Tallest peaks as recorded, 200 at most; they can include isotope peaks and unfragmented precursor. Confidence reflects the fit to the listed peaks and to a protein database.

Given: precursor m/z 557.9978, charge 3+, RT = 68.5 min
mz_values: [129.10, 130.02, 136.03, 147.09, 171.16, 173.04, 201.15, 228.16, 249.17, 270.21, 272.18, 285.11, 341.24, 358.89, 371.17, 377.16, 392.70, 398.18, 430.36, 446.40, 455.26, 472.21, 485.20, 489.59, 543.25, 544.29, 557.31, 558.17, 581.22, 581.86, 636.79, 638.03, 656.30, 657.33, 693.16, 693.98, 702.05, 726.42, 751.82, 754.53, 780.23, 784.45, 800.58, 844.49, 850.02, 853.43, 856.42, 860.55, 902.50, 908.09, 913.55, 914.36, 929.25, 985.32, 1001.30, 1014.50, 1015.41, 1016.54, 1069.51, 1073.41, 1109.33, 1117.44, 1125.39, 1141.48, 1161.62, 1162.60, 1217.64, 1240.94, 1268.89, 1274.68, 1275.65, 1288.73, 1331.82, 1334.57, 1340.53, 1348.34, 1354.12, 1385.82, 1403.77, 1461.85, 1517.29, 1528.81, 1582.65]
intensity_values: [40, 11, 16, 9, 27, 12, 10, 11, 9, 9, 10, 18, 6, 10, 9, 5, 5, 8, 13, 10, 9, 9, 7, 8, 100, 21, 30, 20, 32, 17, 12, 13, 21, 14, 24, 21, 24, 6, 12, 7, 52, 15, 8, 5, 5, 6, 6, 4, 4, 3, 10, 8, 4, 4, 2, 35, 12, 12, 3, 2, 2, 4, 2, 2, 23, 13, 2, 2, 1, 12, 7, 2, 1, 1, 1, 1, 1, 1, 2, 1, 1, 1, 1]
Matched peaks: b3 (270.21) | y5 2+ (272.18) | y3-H2O (341.24) | b7-H2O 2+ (371.17) | y7 2+ (392.70) | b4 (398.18) | y4 (446.40) | y5 (543.25) | y5 isotope (544.29) | y10 2+ (581.22) | y11 2+ (638.03) | y6 (656.30) | b13 2+ or y12-H2O 2+ (693.16) | y12 2+ (702.05) | y13 2+ (751.82) | y14 2+ (780.23) | y7 (784.45) | y8 (913.55) | y9 (1014.50) | y9 isotope (1015.41) | y10 (1161.62) | y10 isotope (1162.60) | y11 (1274.68) | y11 isotope (1275.65)
Matches: {"LGVQIFTEKLPSARL": 0.99}
Mass error: -0.2 ppm; Backbone bonds with an ion: 11 of 14; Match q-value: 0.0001

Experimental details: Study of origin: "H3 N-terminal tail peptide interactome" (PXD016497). Source organism: Xenopus laevis. Conditions of this sample: material: egg extract; extract: biotinylated H3.3 N-terminal tail peptide pull-down, streptavidin beads. Proteins were digested with trypsin. MS/MS on Orbitrap Fusion, fragmentation by HCD. Fragments were measured at unit resolution, so match them within 0.5 m/z.